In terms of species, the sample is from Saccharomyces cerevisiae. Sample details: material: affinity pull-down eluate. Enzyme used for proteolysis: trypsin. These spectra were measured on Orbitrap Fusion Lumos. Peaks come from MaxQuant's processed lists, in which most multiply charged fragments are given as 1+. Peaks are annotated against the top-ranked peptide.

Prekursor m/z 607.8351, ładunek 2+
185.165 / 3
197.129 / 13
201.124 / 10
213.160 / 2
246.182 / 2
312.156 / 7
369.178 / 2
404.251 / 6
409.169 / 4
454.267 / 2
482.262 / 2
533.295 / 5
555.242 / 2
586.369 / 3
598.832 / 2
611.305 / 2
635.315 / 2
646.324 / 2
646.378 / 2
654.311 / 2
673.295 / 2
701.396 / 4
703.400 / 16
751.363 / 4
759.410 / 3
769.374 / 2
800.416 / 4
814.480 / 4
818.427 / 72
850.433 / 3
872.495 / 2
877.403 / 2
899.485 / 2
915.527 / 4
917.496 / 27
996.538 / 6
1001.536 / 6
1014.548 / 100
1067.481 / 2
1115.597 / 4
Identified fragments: 246.182: y2 +VK | 404.251: y4 +GT | 533.295: y5 +E | 646.378: y6 +L | 703.400: y7 +G | 818.427: y8 +D | 917.496: y9 +V | 1014.548: y10 +P | 1115.597: y11 +T | 201.124: b2 +VT | 800.416: y8-H2O | 899.485: y9-H2O | 996.538: y10-H2O | 850.433: b9-H2O | 598.832: prec-H2O^2 | 197.129: internal PV | 312.156: internal PVD | 369.178: internal PVDG | 482.262: internal PVDGL | 611.305: internal PVDGLE
Best candidate: VTPVDGLEGTVK (99%)
Molecular formula: C53H91N13O19; Theoretical neutral mass: 1213.6554 Da; Matched intensity: 84%; From protein: Dihydrolipoyl dehydrogenase, mitochondrial (LPD1, P09624); Neutral mass: 1213.656 Da; Order not fixed by the main ion series: G9-T10, V11-K12